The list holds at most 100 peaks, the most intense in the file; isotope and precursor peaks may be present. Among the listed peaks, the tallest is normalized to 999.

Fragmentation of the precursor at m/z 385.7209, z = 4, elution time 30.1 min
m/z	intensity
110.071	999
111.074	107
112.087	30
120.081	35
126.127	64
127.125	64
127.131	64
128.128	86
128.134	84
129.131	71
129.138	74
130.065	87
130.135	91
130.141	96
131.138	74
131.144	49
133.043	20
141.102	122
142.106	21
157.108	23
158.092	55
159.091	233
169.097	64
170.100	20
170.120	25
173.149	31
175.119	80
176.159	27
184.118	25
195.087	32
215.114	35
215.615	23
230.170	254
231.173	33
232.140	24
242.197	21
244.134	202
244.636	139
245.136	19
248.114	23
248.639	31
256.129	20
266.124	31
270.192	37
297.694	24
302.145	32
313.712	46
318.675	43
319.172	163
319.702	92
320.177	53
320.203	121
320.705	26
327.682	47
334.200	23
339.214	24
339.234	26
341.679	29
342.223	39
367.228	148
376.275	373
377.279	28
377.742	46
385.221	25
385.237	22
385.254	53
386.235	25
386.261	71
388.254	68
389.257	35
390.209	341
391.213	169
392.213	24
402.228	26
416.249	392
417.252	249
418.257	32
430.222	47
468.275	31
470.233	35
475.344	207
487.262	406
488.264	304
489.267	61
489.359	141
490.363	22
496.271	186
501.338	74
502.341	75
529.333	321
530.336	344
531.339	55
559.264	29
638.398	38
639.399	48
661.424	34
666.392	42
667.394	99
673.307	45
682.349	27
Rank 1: RLC[Carbamidomethyl]ENIAGHLK[TMT6plex]
Confidence: secure
Molecular formula: C63[13C]4H115N20[15N]O18S
Monoisotopic mass: 1538.8554 Da
Matched intensity: 34%
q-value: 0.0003
Measured neutral mass: 1538.854 Da
Order not fixed by the main ion series: R1-L2
Peak assignments:
* 110.07 = immonium H
* 111.07 = immonium H iso1
* 112.09 = immonium R-NH3
* 126.13 = tag reporter
* 127.13 = tag reporter
* 127.13 = tag reporter
* 128.13 = tag reporter
* 128.13 = tag reporter
* 129.13 = tag reporter
* 129.14 = tag reporter
* 130.14 = tag reporter
* 130.14 = tag reporter
* 131.14 = tag reporter
* 131.14 = tag reporter
* 133.04 = immonium C(cam)
* 230.17 = whole tag
* 231.17 = whole tag iso1
* 242.20 = a2
* 266.12 = int. AGH
* 270.19 = b2
* 313.71 = y3++
* 342.22 = y4++
* 376.28 = y1
* 377.28 = y1 iso1
* 377.74 = y5++
* 402.23 = a3
* 430.22 = b3
* 489.36 = y2
* 490.36 = y2 iso1
* 559.26 = b4
* 673.31 = b5

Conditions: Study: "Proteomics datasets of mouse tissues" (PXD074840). The sample under study is from Mus musculus. Conditions of this sample: strain: C57BL/6N; sex: male and female mixed in TMT set. Cleavage enzyme: trypsin. Acquired on Orbitrap Exploris 240 with HCD.